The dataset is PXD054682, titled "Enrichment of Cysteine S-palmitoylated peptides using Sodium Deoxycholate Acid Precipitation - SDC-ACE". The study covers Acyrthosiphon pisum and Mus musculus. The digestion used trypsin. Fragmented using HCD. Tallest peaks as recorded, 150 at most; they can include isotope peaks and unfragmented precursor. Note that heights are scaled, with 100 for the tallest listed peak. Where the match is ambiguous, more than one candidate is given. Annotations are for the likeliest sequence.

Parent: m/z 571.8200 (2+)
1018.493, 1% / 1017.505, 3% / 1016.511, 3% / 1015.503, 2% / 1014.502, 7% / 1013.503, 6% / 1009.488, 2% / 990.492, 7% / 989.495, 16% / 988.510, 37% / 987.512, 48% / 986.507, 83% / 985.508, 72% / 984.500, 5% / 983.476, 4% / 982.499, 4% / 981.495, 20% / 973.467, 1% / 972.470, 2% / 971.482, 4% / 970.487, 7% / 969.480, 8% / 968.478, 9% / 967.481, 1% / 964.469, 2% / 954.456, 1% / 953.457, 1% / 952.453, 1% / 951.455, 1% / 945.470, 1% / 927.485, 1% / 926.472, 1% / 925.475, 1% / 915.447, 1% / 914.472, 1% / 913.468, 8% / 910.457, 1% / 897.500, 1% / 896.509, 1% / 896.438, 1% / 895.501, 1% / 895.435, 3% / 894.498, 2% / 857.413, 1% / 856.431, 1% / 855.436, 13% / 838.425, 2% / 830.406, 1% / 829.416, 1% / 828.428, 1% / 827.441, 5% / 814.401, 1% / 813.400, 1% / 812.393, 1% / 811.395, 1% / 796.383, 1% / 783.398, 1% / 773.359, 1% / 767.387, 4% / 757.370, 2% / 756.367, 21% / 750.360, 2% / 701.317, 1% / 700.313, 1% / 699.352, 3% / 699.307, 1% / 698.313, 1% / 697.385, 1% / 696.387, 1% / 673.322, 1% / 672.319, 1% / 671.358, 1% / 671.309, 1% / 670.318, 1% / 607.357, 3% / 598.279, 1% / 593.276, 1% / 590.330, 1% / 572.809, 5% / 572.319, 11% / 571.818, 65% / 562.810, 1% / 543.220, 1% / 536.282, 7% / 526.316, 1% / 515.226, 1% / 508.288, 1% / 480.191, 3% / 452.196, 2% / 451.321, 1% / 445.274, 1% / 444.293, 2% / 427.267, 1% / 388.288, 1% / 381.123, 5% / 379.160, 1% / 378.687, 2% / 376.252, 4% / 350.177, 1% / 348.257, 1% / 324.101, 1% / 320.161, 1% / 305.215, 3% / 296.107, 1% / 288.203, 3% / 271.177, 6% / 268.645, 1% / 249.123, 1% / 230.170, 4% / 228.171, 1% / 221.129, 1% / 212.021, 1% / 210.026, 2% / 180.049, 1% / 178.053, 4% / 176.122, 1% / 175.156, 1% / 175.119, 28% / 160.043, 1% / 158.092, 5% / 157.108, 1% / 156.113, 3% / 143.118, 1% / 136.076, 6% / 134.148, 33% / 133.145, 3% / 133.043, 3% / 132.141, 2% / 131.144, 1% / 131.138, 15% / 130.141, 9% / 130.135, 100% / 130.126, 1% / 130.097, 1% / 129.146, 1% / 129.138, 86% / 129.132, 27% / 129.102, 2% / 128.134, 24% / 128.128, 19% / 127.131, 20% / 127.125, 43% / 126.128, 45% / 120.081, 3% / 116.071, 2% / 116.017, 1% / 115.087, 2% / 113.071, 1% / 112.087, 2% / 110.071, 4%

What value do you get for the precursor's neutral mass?
The m/z less the proton mass (1.00728), all multiplied by 2, is 1141.625 Da.

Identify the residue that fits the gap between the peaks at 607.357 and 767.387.
gap=160.030; residue=cysteine (C) with carbamidomethylation; residue mass=160.031

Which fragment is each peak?
y1: 175.119
y2: 288.203
y4: 444.293
y5: 607.357
y6: 767.387
b1: 376.252
b2: 536.282
b3: 699.352
b4: 756.367
b5: 855.436
y1-H2O: 157.108
y1-NH3: 158.092
y2-NH3: 271.177
y4-NH3: 427.267
y5-NH3: 590.330
y6-NH3: 750.360
a1: 348.257
a2: 508.288
a5: 827.441
p-H2O++: 562.810
p++: 571.818
YGV internal: 320.161
C(cam)YG internal: 381.123
C(cam)YGV internal: 480.191
immonium R-NH3: 112.087
immonium C(cam): 133.043
immonium Y: 136.076
intact tag: 305.215
reporter ion: 126.128
reporter ion: 127.125
reporter ion: 127.131
reporter ion: 128.128
reporter ion: 128.134
reporter ion: 129.132
reporter ion: 129.138
reporter ion: 130.135
reporter ion: 130.141
reporter ion: 131.138
reporter ion: 131.144
reporter ion: 132.141
reporter ion: 133.145
reporter ion: 134.148
y1 M+1: 176.122
p++ M+1: 572.319
b4 M+1: 757.370
b5 M+1: 856.431

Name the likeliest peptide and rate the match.
(tmtpro)-AC(cam)YGVLR - very high, 99%

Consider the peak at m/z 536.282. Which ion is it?
The signal at m/z 536.282 is annotated b2: the first 2 residues (AC), charge 1+.

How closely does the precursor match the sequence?
Theory gives m/z 571.8192; the error is then +1.4 ppm.

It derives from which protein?
Small ribosomal subunit protein uS3 (Rps3, P62908, Mus musculus), residues 118 to 124; number of other genes with the same peptide: 1.

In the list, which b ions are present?
b1, b2, b3, b4 and b5.